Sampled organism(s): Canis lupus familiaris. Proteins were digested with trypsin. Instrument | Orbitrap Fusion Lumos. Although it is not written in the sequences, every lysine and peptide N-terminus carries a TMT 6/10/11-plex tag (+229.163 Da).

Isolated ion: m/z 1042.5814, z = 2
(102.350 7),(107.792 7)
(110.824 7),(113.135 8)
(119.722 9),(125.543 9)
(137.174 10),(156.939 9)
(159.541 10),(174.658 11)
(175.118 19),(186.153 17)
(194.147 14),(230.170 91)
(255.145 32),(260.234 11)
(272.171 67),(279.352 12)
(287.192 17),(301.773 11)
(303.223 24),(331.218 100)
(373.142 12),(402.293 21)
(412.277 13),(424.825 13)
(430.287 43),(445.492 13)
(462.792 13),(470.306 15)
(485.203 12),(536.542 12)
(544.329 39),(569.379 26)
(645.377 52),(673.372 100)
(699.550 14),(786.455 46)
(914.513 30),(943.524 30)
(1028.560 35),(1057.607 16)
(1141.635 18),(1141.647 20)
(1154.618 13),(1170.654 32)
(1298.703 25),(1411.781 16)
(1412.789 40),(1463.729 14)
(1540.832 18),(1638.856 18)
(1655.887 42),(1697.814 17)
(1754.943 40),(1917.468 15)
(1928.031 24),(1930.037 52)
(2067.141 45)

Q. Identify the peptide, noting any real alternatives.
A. TVNELQNLSSAEVVVPR
How sure: 99%

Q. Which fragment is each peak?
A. y1 (175.118) | tag ion (230.170) | y2-NH3 (255.145) | y2 (272.171) | a1 (303.223) | b1 (331.218) | a2 (402.293) | b2-H2O (412.277) | b2 (430.287) | y4 (470.306) | b3 (544.329) | y5 (569.379) | a4 (645.377) | b4 (673.372) | b5 (786.455) | b6 (914.513) | y9 (943.524) | b7 (1028.560) | b8 (1141.647) | y11 (1170.654) | y12 (1298.703) | y13 (1411.781) | y14 (1540.832)

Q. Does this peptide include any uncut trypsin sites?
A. None were missed.

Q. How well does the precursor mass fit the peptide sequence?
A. The computed m/z is 1042.5811; the error is therefore +0.3 ppm.